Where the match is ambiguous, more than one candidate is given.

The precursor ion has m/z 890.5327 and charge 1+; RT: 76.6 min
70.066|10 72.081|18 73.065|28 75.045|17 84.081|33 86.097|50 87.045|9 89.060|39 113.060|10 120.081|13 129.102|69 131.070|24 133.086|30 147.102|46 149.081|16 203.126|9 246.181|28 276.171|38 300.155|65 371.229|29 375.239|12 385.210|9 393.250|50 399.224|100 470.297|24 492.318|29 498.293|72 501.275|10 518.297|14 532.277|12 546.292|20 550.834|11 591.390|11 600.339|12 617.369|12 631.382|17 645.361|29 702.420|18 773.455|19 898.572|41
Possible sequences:
  GEIVVFKV (prob. 0.75)
  VAEVVFVK (prob. 0.25)
Observed mass: 889.525 Da
Ion assignments for the first candidate:
70.066|10[unassigned] 72.081|18[V immonium] 73.065|28[unassigned] 75.045|17[unassigned] 84.081|33[K-NH3 immonium] 86.097|50[L/I immonium] 87.045|9[unassigned] 89.060|39[unassigned] 113.060|10[unassigned] 120.081|13[F immonium] 129.102|69[unassigned] 131.070|24[unassigned] 133.086|30[unassigned] 147.102|46[unassigned] 149.081|16[unassigned] 203.126|9[unassigned] 246.181|28[y2] 276.171|38[int FK] 300.155|65[b3] 371.229|29[a4] 375.239|12[y3-H2O] 385.210|9[unassigned] 393.250|50[y3] 399.224|100[b4] 470.297|24[a5] 492.318|29[y4] 498.293|72[b5] 501.275|10[unassigned] 518.297|14[unassigned] 532.277|12[unassigned] 546.292|20[unassigned] 550.834|11[unassigned] 591.390|11[y5] 600.339|12[unassigned] 617.369|12[a6] 631.382|17[unassigned] 645.361|29[b6] 702.420|18[unassigned] 773.455|19[b7] 898.572|41[unassigned]

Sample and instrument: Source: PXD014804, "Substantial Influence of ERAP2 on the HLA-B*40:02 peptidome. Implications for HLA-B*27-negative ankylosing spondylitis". Biological source: Homo sapiens. Sample conditions: strain: HMy2.C1R transfected with HLA-B*40:02; material: B lymphoblastoid cells; extract: HLA class I-bound peptides (W6/32 immunoaffinity, acid elution). Enzyme field: none; sample not digested. Measured on Q Exactive (HCD).